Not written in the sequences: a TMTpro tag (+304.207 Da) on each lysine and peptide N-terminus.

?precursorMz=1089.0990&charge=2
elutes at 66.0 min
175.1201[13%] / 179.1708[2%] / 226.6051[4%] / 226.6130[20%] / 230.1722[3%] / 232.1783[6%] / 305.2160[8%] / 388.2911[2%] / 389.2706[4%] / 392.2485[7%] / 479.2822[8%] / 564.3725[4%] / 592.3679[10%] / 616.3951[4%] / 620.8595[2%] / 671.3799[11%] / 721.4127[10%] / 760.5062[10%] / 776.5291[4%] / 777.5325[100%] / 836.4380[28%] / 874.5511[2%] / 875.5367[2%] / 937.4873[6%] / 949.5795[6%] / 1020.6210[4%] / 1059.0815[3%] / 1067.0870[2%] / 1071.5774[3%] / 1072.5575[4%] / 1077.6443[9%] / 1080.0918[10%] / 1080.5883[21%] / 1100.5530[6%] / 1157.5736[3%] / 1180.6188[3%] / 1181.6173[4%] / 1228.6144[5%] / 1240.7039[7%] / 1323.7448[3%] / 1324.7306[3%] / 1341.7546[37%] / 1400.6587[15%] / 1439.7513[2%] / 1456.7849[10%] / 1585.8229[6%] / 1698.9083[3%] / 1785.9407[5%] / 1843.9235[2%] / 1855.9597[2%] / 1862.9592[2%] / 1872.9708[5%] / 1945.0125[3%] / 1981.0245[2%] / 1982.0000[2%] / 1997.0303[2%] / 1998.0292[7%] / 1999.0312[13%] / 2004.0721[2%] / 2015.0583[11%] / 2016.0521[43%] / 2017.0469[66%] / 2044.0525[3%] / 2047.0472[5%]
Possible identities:
- SSLEDTYGAGDGLKR - 99%
Intensity explained: 62% | Cleavages seen: 11 of 14 | Protein: IQ motif and SEC7 domain-containing protein 2 (Iqsec2, Q5DU25) | Organism: Mus musculus | Precursor neutral mass: 2176.183 Da
Fragment matches: y1 at 175.1201, y4 at 777.5325, y6 at 949.5795, y7 at 1020.6210, y8 at 1077.6443, y9 at 1240.7039, y9++ at 620.8595, y10 at 1341.7546, y10++ at 671.3799, y11 at 1456.7849, y12 at 1585.8229, y13 at 1698.9083, y14 at 1785.9407, b1 at 392.2485, b2 at 479.2822, b3 at 592.3679, b4 at 721.4127, b5 at 836.4380, b6 at 937.4873, b7 at 1100.5530, b8 at 1157.5736, b9 at 1228.6144, b11 at 1400.6587, y4-NH3 at 760.5062, y5-H2O at 874.5511, y5-NH3 at 875.5367, y10-H2O at 1323.7448, y10-NH3 at 1324.7306, y11-NH3 at 1439.7513, a3 at 564.3725, a7 at 1072.5575, precursor-H2O++ at 1080.0918, precursor-NH3++ at 1080.5883, cleaved tag at 305.2160

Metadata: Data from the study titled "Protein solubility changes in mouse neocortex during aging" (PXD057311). This one is from Mus musculus. Experimental condition: run type: fraction series; material: neocortex; fraction: basic pH fraction 64. Protease for the digest: trypsin. Instrument = Orbitrap Exploris 480; fragmentation = HCD.